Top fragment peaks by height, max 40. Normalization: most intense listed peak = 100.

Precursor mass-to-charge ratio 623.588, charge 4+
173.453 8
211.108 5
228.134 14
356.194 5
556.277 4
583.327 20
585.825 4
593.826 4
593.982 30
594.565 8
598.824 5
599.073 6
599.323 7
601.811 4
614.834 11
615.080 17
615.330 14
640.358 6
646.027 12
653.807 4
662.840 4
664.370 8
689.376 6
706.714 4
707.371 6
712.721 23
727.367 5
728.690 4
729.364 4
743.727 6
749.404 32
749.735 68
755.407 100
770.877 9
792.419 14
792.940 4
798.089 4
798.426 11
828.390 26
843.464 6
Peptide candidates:
#1 VQQAELHTGSLPQIQSTALRGEK (highly likely, 90%)
PTMs: none; Elemental formula: C106H179N33O36; Explained intensity: 38%; Backbone bonds with an ion: 7 of 22; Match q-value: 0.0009; Protein match: Acetyl-CoA carboxylase 1 (Acaca, Q5SWU9); Position in protein: 825-847; Species: Mus musculus; Order not shown by the fragments: A4-E5, L6-H7, G9-L11, P12-K23
Peaks accounted for: y(21)(3+) = 755.41, y(20)(3+) = 712.72, b(2) = 228.13, y(18)(3+) = 646.03, y(12)(2+) = 664.37, y(22)(4+) 2nd isotope = 599.32, y(22)(4+) isotope = 599.07, y(16)(2+) = 843.46, y(22)(4+) = 598.82, b(2)-NH3 = 211.11, b(3) = 356.19, b(5) = 556.28, y(22)(3+) = 798.09, y(15)(2+) = 792.94

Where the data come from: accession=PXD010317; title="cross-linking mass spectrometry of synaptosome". In terms of species, the sample is from Mus musculus. Synaptosomes/microsomes isolated by sucrose-gradient centrifugation, cross-linked with 1 mM DSSO, reduced, alkylated, Lys-C/trypsin digested, SCX fractionated; C18 reversed-phase LC on Orbitrap with CID-MS2-MS3-ETD-MS2 acquisition. Sample details: run type: fraction series; strain: C57BL/6; material: cerebellum; extract: synaptosome fraction; treatment: DSSO cross-linking; fraction: SCX fraction 17. Digestion: trypsin. Which instrument and fragmentation? LTQ Orbitrap Elite and CID.